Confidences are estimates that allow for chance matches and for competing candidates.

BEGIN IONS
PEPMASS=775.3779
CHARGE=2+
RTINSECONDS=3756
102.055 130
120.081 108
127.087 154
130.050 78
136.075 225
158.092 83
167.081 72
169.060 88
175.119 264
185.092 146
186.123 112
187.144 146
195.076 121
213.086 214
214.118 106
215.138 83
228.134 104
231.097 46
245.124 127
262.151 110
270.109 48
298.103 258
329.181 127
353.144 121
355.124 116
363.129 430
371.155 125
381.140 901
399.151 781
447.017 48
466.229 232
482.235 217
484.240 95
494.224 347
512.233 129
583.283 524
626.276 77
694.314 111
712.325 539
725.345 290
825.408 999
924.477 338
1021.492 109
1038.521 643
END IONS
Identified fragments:
mz,ion
175.12,y(1)
262.15,y(2)
482.24,y(4)
583.28,y(5)
712.33,y(6)
825.41,y(7)
924.48,y(8)
1038.52,y(9)
169.06,b(2)
298.10,b(3)
399.15,b(4)
512.23,b(5)
626.28,b(6)
725.35,b(7)
158.09,y(1)-NH3
245.12,y(2)-NH3
694.31,y(6)-H2O
1021.49,y(9)-NH3
381.14,b(4)-H2O
494.22,b(5)-H2O
270.11,a(3)
371.16,a(4)
484.24,a(5)
186.12,int NV-CO
187.14,int TL-CO
213.09,int ET-H2O
214.12,int NV
215.14,int TL
228.13,int LN
231.10,int ET
329.18,int TLN
102.06,Imm-E
136.08,Imm-Y
Peptide call: (-17.03)-QGETLNVLETGYSR, high, 99%
Mods: cyclisation to pyroglutamate on the N-terminus
Chemical formula: C66H104N18O25
Intensity explained: 84%
Backbone bonds with an ion: 11 of 13
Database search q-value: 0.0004
Measured neutral mass: 1548.741 Da
Residues whose order the peaks leave open: Q1-G2, G11-Y12

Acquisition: Sample: Mus musculus. Citrated plasma diluted, heparin affinity chromatography, 2 M NaCl eluate adsorbed on StrataClean beads, on-bead trypsin digestion, yeast enolase spike; nanoLC C18 2 h gradient, Q Exactive top10 data-dependent acquisition, Top3 label-free quantification. Sample conditions: strain: CD1; material: plasma; extract: heparin-bound fraction; health: normal pancreas. Proteolysis: trypsin. Instrument = Q Exactive.